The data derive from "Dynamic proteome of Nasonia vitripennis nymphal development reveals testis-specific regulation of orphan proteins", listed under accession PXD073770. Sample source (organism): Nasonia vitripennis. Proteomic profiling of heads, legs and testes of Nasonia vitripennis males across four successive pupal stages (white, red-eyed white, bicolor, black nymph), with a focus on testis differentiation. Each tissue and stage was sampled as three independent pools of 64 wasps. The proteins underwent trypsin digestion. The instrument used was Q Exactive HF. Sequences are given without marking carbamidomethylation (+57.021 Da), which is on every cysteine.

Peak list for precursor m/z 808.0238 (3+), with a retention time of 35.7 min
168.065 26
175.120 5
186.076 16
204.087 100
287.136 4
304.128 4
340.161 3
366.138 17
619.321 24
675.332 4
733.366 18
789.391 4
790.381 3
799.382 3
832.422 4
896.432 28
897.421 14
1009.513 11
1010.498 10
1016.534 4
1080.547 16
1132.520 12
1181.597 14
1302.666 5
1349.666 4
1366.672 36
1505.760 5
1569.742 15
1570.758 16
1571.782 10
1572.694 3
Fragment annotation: 175.12 y1, 619.32 y5, 733.37 y6, 896.43 y7, 1009.51 y8, 1080.55 y9, 1181.60 y10, 287.14 b3, 340.16 b4-H2O, 168.07 ox HexNAc-2H2O, 186.08 ox HexNAc-H2O, 204.09 ox HexNAc, 366.14 ox HexHexNAc, 1366.67 Y0, 1569.74 Y1, 1570.76 Y1 iso1
Sequences that fit: {"N(HexNAc2Hex4)ATALYNPM(ox)TVR isolated at M+1": "strong, 90%"}
Modified residues: an N-glycan of composition HexNAc2Hex4 on N1 and oxidation on M9
Intensity explained: 80%
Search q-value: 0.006
Protein match: Neprilysin-2 (100115299, A0A7M7H5N6)
Protein positions: 382-393
Order not fixed by the main ion series: N1-A2, P8-V11